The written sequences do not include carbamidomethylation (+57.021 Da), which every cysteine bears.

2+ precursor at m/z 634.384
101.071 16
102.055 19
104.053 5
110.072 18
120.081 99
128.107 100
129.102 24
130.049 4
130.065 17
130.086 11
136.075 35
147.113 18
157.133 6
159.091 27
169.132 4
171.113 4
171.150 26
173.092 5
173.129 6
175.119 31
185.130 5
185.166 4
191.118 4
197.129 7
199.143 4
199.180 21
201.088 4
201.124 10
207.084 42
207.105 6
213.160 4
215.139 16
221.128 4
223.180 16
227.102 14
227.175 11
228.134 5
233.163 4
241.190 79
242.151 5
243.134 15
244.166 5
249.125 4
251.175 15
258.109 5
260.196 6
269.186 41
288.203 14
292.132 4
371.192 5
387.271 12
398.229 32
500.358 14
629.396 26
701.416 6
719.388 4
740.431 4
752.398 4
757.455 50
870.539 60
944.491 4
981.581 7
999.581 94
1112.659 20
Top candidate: [+42.0106]-LLELQELVLR [0.99]
Chemical formula: C58H102N14O17
Monoisotopic mass: 1266.7547 Da
Bonds covered: 9 of 9
Protein's organism: Homo sapiens
Neutral mass: 1266.753 Da
Order taken from the database: none
Peak labels: 101.071 (imm Q) | 102.055 (imm E) | 128.107 (a1) | 175.119 (y1) | 185.166 (LV-CO internal) | 213.160 (LV internal) | 215.139 (LE-CO internal) | 241.190 (a2) | 242.151 (LQ internal) | 243.134 (LE internal) | 251.175 (b2-H2O) | 258.109 (QE internal) | 269.186 (b2) | 288.203 (y2) | 371.192 (ELQ internal) | 387.271 (y3) | 398.229 (b3) | 500.358 (y4) | 629.396 (y5) | 740.431 (y6-NH3) | 757.455 (y6) | 870.539 (y7) | 999.581 (y8) | 1112.659 (y9)

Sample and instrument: Sample: Homo sapiens. The sample: strain: OVISE; material: cultured cells; genotype: ARID1A mutant with tet-inducible wild-type ARID1A; treatment: vehicle (DMSO); time: 96 h; medium: RPMI 1640 with 10% fetal calf serum. The peptides result from digestion with trypsin. Fragmentation was carried out by HCD.